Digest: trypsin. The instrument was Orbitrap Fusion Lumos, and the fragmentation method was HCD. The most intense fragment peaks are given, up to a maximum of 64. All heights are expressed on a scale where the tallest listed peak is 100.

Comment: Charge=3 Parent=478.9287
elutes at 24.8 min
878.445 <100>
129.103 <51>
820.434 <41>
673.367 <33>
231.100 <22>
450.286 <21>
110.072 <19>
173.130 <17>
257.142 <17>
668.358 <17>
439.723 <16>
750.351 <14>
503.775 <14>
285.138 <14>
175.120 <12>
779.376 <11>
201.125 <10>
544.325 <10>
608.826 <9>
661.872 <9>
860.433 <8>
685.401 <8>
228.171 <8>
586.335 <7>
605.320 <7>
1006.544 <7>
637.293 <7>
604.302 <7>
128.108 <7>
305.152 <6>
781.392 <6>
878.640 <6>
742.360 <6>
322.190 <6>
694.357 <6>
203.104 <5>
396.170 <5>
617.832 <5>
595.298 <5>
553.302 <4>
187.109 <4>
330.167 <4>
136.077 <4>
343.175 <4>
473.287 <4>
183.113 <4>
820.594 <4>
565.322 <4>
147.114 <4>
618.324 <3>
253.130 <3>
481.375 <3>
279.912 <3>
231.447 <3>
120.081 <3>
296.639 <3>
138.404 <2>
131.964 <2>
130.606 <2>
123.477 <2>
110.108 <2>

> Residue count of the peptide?
The peptide is 12 residues long.

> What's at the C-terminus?
K = lysine.

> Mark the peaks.
y(1) +K 147.114 | y(3) +FR 450.286 | y(4) +D 565.322 | y(5) +E 694.357 | y(6) +S 781.392 | y(7) +P 878.445 | y(7)^2 439.723 | y(8) +K 1006.544 | y(8)^2 503.775 | y(9)^2 +V 553.302 | y(10)^2 +E 617.832 | y(11)^2 +T 668.358 | b(2) +VT 201.125 | b(3) +E 330.167 | y(1)-H2O 129.103 | y(7)-H2O 860.433 | y(10)-H2O^2 608.826 | b(2)-H2O 183.113 | a(2) 173.130 | imm F 120.081

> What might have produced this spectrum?
1. VTEVKPSEDFRK	very high

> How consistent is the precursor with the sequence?
The deviation from the calculated m/z of 478.9244 is +8.9 ppm.